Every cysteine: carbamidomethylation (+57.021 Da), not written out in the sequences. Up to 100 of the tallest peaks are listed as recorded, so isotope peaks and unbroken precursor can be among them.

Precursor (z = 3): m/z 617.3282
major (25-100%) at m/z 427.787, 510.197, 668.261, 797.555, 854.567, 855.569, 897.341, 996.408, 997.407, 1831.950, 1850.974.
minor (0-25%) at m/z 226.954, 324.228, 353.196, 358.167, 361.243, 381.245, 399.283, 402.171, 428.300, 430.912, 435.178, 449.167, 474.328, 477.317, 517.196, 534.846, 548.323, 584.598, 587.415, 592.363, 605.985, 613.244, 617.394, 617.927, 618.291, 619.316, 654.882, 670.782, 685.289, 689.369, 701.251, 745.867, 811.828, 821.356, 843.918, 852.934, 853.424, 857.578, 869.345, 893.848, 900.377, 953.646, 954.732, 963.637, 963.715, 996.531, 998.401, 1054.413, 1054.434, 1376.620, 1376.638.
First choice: HNEETGDNVGPLIIK[+86.0368]K
Chance of being right: 75%
Next best: HNEETGDNVGPLIIKK[+86.0368] - 10%
Same sequence; the site is what is uncertain.
Interpreted peaks for the leading candidate:
y2: 361.24
y3: 474.33
y4: 587.42
y6: 797.56
y6++: 399.28
y7: 854.57
y7++: 427.79
y8: 953.65
y8++: 477.32
b4: 510.20
b6: 668.26
b8: 897.34
b8++: 449.17
b9: 996.41
b13: 1376.64
b15-NH3++: 843.92
PLI internal: 324.23
y7 isotope: 855.57

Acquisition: Species of origin: Mus musculus. Conditions of this sample: material: kidney. Proteolytic enzyme: trypsin. Instrument = timsTOF Pro. Fragments with a clear isotope pattern were recalculated as singly charged ions.